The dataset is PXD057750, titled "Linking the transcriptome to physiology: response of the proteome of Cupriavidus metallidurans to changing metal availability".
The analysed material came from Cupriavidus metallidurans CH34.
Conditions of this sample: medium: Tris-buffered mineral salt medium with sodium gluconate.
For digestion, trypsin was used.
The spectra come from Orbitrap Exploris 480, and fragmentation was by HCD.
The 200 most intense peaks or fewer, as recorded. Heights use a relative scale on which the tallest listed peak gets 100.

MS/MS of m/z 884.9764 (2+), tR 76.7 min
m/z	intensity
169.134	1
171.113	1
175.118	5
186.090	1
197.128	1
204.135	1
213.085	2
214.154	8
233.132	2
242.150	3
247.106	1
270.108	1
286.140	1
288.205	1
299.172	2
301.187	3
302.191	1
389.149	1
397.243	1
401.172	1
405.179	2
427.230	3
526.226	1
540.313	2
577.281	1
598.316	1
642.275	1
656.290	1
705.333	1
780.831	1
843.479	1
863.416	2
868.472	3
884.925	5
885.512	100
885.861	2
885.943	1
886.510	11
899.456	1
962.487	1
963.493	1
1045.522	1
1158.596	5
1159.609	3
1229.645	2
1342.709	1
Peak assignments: y(2) +GK 204.14 | y(7) 705.33 | y(9) +TG 863.42 | y(10) +V 962.49 | y(12) +PV 1158.60 | y(13) +A 1229.65 | y(14) +L 1342.71 | b(2) +[+57.0215]-AI 242.15 | b(3) +G 299.17 | b(4) +Q 427.23 | b(5) +L 540.31 | a(2) 214.15 | int PV-CO 169.13 | int IG 171.11 | int PV 197.13 | int PVVT 397.24 | y(10) M+1 963.49 | y(12) M+1 1159.61
First choice: [+57.0215]-AIGQLAPVVTGGSVEEGK
Probability: 70%
Other candidates: -